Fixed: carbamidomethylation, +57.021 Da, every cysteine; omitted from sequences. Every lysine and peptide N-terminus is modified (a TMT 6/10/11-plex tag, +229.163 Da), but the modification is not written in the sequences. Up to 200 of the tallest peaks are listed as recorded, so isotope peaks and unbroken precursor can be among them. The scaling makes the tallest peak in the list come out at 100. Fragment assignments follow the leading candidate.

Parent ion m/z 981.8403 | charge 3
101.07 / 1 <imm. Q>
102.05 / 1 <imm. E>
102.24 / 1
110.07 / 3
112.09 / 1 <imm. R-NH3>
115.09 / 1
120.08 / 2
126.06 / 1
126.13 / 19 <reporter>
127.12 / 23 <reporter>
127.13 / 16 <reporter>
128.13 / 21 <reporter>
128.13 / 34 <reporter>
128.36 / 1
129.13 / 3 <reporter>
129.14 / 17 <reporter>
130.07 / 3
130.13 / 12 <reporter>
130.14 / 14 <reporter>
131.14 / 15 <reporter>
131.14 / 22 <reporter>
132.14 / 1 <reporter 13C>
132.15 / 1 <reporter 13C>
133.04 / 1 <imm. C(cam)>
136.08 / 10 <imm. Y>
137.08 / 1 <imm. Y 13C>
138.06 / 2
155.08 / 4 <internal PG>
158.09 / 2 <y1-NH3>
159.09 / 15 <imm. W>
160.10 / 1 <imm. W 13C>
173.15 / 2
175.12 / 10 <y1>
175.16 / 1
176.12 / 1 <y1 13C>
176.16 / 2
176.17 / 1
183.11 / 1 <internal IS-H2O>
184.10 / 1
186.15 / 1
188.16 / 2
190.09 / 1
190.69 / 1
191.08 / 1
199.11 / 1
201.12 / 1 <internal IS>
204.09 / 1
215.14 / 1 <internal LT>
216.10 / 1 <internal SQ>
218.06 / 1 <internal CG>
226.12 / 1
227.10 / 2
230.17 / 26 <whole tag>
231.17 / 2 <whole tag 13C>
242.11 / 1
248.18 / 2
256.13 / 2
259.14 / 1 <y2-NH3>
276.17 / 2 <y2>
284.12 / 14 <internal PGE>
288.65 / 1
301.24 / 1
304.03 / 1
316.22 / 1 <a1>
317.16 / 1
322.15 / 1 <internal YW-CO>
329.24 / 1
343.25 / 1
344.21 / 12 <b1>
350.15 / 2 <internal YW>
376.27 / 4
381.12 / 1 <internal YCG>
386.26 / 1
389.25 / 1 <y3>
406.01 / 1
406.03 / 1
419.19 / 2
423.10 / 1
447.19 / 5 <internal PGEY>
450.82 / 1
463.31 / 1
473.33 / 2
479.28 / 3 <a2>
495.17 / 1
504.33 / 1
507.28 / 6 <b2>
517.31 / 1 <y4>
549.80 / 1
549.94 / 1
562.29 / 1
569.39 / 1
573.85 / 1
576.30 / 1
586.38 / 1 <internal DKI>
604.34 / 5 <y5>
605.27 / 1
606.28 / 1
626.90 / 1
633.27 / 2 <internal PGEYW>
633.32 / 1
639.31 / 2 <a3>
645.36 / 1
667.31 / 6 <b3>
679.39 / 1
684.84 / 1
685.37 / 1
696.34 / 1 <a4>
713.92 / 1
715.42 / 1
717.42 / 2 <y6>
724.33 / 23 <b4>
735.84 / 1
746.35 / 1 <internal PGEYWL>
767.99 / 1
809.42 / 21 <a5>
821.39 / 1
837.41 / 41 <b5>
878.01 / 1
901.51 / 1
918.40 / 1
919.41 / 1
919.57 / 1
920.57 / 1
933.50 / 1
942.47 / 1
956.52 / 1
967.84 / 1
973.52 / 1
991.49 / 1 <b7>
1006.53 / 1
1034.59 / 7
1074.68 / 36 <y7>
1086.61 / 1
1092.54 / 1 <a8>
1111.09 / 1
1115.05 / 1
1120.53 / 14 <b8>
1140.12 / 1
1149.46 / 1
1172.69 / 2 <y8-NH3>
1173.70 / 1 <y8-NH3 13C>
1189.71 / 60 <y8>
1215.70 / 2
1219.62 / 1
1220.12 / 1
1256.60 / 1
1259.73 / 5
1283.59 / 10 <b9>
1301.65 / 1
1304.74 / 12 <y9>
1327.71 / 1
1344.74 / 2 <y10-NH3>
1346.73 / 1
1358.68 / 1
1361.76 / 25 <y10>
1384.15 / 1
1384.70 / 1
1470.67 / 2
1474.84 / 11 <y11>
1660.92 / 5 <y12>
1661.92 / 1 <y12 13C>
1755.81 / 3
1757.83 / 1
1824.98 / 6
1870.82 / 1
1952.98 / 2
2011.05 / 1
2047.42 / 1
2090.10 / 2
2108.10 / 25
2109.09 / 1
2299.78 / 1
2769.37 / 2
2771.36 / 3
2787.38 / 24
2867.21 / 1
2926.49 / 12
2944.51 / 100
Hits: {"NYCGLPGEYWLGN[Deamidated]DKISQLTR": 0.99}
PTMs: deamidation on N13
Formula: C126[13C]8H205N31[15N]2O39S
Error: -0.4 ppm
Explained intensity: 68%
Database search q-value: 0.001
Source protein: Fibrinogen beta chain (FGB, P02675)
Position in protein: 314-334
Organism: Homo sapiens
Neutral mass: 2942.499 Da
Order not shown by the fragments: P6-G7

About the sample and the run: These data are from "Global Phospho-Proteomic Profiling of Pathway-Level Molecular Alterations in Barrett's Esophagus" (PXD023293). The material is from Homo sapiens. Enzymatic digestion was performed using trypsin. The instrument used was Q Exactive HF-X. Where isotope peaks gave a fragment's charge, it was converted to its singly charged m/z.